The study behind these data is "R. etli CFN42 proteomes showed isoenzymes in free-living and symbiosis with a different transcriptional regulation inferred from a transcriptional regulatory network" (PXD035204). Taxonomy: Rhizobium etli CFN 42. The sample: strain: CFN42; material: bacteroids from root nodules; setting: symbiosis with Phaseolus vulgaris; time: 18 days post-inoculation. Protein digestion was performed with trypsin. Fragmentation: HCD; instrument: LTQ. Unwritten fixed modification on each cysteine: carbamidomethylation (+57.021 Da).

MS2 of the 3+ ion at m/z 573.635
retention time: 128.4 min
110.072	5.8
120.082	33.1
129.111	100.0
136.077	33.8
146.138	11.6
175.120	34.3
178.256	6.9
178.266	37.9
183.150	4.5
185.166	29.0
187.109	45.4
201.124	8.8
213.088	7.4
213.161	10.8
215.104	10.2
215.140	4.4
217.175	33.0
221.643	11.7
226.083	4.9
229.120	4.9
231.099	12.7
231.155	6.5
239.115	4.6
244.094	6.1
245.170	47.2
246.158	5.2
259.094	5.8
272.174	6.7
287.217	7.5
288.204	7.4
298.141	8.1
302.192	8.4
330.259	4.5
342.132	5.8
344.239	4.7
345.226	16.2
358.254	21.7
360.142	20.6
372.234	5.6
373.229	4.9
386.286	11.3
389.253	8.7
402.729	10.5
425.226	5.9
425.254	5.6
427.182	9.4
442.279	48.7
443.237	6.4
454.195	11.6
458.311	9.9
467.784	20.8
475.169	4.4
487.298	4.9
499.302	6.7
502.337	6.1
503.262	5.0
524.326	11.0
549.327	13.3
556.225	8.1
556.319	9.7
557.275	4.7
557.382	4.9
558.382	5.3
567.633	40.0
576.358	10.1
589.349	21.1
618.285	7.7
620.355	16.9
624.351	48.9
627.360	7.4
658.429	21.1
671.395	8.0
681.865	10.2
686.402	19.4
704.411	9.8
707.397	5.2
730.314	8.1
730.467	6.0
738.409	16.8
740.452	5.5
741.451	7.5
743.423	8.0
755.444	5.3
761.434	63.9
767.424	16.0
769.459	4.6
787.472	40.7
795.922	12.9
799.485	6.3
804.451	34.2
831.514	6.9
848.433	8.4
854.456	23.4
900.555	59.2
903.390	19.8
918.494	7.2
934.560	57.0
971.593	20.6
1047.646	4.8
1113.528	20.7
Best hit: QDLDYREPLFPGIR
Probability: 99%
Competing matches: none close
Modifications: none; Share of listed intensity explained: 26%; Bonds covered: 10 of 13; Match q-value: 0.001; Precursor neutral mass: 1717.883 Da; Residues the ladder does not order: Y5-E7, P8-L9
Interpreted peaks: 175.12 y1, 288.20 y2, 345.23 y3, 442.28 y4, 221.64 y4++, 589.35 y5, 799.49 y7, 624.35 y10++, 681.87 y11++, 738.41 y12++, 795.92 y13++, 244.09 b2, 425.25 y4-NH3, 226.08 b2-H2O, 454.20 b4-H2O, 903.39 b7-NH3, 1113.53 b9-NH3, 567.63 p-H2O+++, 120.08 imm. F, 136.08 imm. Y